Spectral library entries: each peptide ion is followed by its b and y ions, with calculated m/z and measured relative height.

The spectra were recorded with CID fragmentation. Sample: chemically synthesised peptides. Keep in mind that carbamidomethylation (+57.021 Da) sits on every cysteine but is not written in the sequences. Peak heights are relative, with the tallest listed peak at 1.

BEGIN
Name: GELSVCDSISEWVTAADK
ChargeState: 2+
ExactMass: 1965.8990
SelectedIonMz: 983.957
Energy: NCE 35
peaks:
1481.658,1.00 = y13
1006.484,0.96 = y9
1206.600,0.36 = y11
1321.627,0.35 = y12
961.430,0.34 = b9
505.262,0.33 = y5
919.452,0.32 = y8
790.409,0.30 = y7
890.925,0.22 = y16++
1462.652,0.21 = b13
1580.726,0.19 = y14
1119.568,0.18 = y10
604.330,0.16 = y6
834.383,0.16 = y15++
1667.758,0.14 = y15
955.446,0.12 = y17++
848.345,0.11 = b8
761.313,0.11 = b7
1177.504,0.11 = b11
486.256,0.09 = b5
1363.583,0.09 = b12
1705.774,0.08 = b16
1634.737,0.08 = b15
333.177,0.06 = y3
1563.700,0.06 = b14
741.332,0.06 = y13++
646.286,0.05 = b6
404.214,0.04 = y4
1048.462,0.04 = b10
387.187,0.04 = b4
1820.801,0.02 = b17
661.317,0.02 = y12++
300.155,0.01 = b3
560.288,0.01 = y10++
END

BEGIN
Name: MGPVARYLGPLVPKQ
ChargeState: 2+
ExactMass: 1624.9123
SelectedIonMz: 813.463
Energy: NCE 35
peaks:
1254.703,1.00 = b12
372.224,0.23 = y3
888.476,0.09 = b8
740.429,0.08 = b14++
738.451,0.06 = y7
1155.634,0.06 = b11
945.497,0.06 = b9
578.321,0.03 = b11++
681.429,0.03 = y6
719.432,0.02 = y13++
747.943,0.02 = y14++
627.855,0.02 = b12++
676.381,0.02 = b13++
471.293,0.02 = y4
1479.850,0.02 = b14
775.392,0.02 = b7
612.329,0.02 = b6
1351.755,0.01 = b13
275.171,0.01 = y2
1241.736,0.01 = y11
1014.598,0.01 = y9
1170.699,0.01 = y10
851.535,0.01 = y8
456.228,0.01 = b5
621.372,0.01 = y11++
507.803,0.01 = y9++
426.271,0.01 = y8++
584.377,0.01 = y5
473.252,0.01 = b9++
1042.550,0.01 = b10
585.853,0.01 = y10++
388.200,0.01 = b7++
286.122,0.01 = b3
385.190,0.01 = b4
1340.805,0.01 = y12
1437.858,0.01 = y13
1494.879,0.01 = y14
END

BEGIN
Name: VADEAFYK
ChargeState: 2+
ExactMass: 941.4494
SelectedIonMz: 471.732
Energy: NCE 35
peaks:
772.351,1.00 = y6
843.388,0.25 = y7
171.113,0.17 = b2
657.324,0.08 = y5
528.282,0.08 = y4
457.245,0.05 = y3
310.176,0.04 = y2
286.140,0.04 = b3
415.182,0.03 = b4
796.351,0.03 = b7
633.288,0.02 = b6
386.679,0.02 = y6++
486.219,0.01 = b5
422.198,0.01 = y7++
147.113,0.01 = y1
END

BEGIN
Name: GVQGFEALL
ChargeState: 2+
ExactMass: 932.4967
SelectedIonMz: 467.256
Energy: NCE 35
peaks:
445.266,1.00 = y4
489.246,0.59 = b5
802.409,0.44 = b8
618.288,0.11 = b6
689.325,0.10 = b7
649.356,0.09 = y6
245.186,0.09 = y2
316.223,0.05 = y3
285.156,0.05 = b3
342.177,0.03 = b4
777.414,0.03 = y7
876.483,0.02 = y8
592.334,0.02 = y5
132.102,0.01 = y1
157.097,0.01 = b2
END